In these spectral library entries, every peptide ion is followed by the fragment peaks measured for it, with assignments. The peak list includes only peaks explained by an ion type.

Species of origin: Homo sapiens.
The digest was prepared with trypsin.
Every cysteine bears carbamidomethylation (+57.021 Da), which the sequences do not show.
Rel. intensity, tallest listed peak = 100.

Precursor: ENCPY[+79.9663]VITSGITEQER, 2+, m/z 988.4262
(341.090, 20) [int. PY[+79.9663]] (386.115, 18) [b3-H2O+] (404.120, 15) [b3+]
(440.155, 40) [int. PY[+79.9663]V] (501.173, 13) [b4+] (662.315, 38) [y5+]
(726.203, 13) [b5-H2O+] (775.393, 16) [y6+] (786.869, 100) [y13++]
(825.257, 17) [b6-H2O+] (832.410, 21) [y7+] (843.271, 17) [b6+]
(866.882, 29) [y14++] (919.448, 19) [y8+] (938.352, 25) [b7-H2O+]
(939.350, 29) [b7-H2O+ isotope] (956.349, 50) [b7+] (979.415, 17) [precursor-H2O++]
(1020.502, 17) [y9+] (1133.577, 32) [y10+]
Confidence in the match: 99%

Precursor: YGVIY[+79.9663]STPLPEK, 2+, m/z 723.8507
(276.153, 11) [y2+] (320.160, 10) [b3+] (355.201, 12) [y3-H2O+]
(373.206, 41) [y3+] (399.221, 14) [int. STPL] (543.218, 12) [int. VIY[+79.9663]S]
(564.268, 29) [y9++] (583.350, 28) [y5+] (613.810, 26) [y10++]
(676.279, 15) [b5+] (684.393, 12) [y6+] (714.842, 10) [precursor-H2O++]
(753.414, 14) [y7-H2O+] (771.428, 41) [y7+] (1014.455, 100) [y8+]
(1127.528, 14) [y9+]
Confidence in the match: 99%

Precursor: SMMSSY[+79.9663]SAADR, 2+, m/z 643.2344
(219.076, 5) [b2+] (290.142, 2) [y2+] (322.121, 1) [a3+]
(350.119, 11) [b3+] (361.182, 8) [y3+] (402.103, 1) [int. Y[+79.9663]SA]
(409.156, 1) [a4+] (416.152, 3) [y7-H2O++] (418.101, 3) [int. SSY[+79.9663]]
(425.164, 3) [y7++] (432.217, 8) [y4+] (437.151, 7) [b4+]
(459.672, 2) [y8-H2O++] (460.164, 2) [y8-NH3++] (468.676, 15) [y8++]
(506.174, 4) [b5-H2O+] (519.254, 19) [y5+] (524.181, 2) [b5+]
(525.192, 10) [y9-H2O++] (534.197, 63) [y9++] (549.141, 1) [int. MSSY[+79.9663]]
(590.711, 7) [y10-H2O++] (599.713, 5) [y10++] (634.230, 18) [precursor-H2O++]
(744.268, 1) [y6-H2O+] (749.207, 2) [b6-H2O+] (762.282, 25) [y6+]
(831.298, 3) [y7-H2O+] (836.233, 1) [b7-H2O+] (849.315, 47) [y7+]
(918.335, 9) [y8-H2O+] (936.347, 100) [y8+] (978.302, 1) [b9-H2O+]
(1049.374, 8) [y9-H2O+] (1067.386, 42) [y9+]
Confidence in the match: 99%

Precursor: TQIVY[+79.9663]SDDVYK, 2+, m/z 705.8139
(230.117, 11) [b2+] (242.148, 6) [int. QI] (310.172, 5) [y2+]
(325.193, 5) [b3-H2O+] (343.195, 22) [b3+] (409.244, 5) [y3+]
(442.263, 7) [b4+] (524.274, 9) [y4+] (534.723, 15) [y8++]
(591.265, 6) [y9++] (646.281, 15) [y10-H2O++] (655.290, 5) [y10++]
(685.292, 5) [b5+] (696.814, 5) [precursor-H2O++] (697.298, 7) [precursor-NH3++]
(726.328, 26) [y6+] (969.366, 77) [y7+] (1068.433, 97) [y8+]
(1101.452, 6) [b9+] (1181.516, 100) [y9+]
Confidence in the match: 99%

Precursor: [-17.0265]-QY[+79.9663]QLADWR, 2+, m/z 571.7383
(355.071, 31) [b2+] (361.198, 100) [y2+] (476.225, 50) [y3+]
(483.129, 44) [b3+] (547.258, 31) [y4+] (563.225, 81) [precursor-NH3++]
(579.184, 12) [b4-NH3+] (596.209, 29) [b4+] (642.333, 16) [y5-H2O+]
(660.344, 43) [y5+] (771.379, 34) [y6-NH3+]
Confidence in the match: 99%